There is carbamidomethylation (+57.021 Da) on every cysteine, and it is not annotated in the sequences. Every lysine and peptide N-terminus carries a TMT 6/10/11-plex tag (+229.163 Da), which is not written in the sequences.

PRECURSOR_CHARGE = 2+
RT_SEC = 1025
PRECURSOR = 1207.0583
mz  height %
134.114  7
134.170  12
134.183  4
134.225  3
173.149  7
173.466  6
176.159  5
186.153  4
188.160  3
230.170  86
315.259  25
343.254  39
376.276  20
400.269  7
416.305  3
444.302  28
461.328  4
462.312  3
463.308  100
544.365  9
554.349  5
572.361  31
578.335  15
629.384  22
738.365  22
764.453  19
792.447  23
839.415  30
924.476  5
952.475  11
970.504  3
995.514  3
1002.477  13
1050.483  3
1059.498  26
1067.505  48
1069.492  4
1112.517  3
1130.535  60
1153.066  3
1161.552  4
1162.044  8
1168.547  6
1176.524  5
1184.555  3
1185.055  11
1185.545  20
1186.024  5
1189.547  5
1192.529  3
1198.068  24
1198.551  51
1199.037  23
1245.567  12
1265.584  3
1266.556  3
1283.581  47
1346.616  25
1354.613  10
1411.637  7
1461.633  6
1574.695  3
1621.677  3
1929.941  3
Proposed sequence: LTQGYCDTDAGYTCDSK (firm)
Theoretical neutral mass: 2412.0979 Da
Precursor error: +1.7 ppm
Explained intensity: 81%
Bond coverage: 16 of 16
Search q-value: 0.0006
Organism: Chlamydomonas reinhardtii
Observed mass: 2412.102 Da
Order not shown by the fragments: none
Ions assigned: 230.170 (intact tag) | 315.259 (a1) | 343.254 (b1) | 376.276 (y1) | 416.305 (a2) | 444.302 (b2) | 463.308 (y2) | 544.365 (a3) | 554.349 (b3-H2O) | 572.361 (b3) | 578.335 (y3) | 629.384 (b4) | 738.365 (y4) | 764.453 (a5) | 792.447 (b5) | 839.415 (y5) | 924.476 (a6) | 952.475 (b6) | 1002.477 (y6) | 1050.483 (b7-NH3) | 1059.498 (y7) | 1067.505 (b7) | 1112.517 (y8-H2O) | 1130.535 (y8) | 1168.547 (b8) | 1198.551 (prec-NH3 2+) | 1245.567 (y9) | 1266.556 (b9-NH3) | 1283.581 (b9) | 1346.616 (y10) | 1354.613 (b10) | 1411.637 (b11) | 1461.633 (y11) | 1574.695 (b12) | 1621.677 (y12)

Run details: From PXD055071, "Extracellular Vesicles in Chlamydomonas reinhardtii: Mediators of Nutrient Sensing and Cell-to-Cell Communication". Derived from Chlamydomonas reinhardtii. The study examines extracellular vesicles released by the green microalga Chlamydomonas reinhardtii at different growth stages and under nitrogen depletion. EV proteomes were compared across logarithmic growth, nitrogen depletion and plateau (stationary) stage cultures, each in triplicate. Recorded for this sample: material: extracellular vesicles from culture medium. Enzyme: trypsin. Tandem mass spectra were obtained on Orbitrap Fusion by means of HCD fragmentation.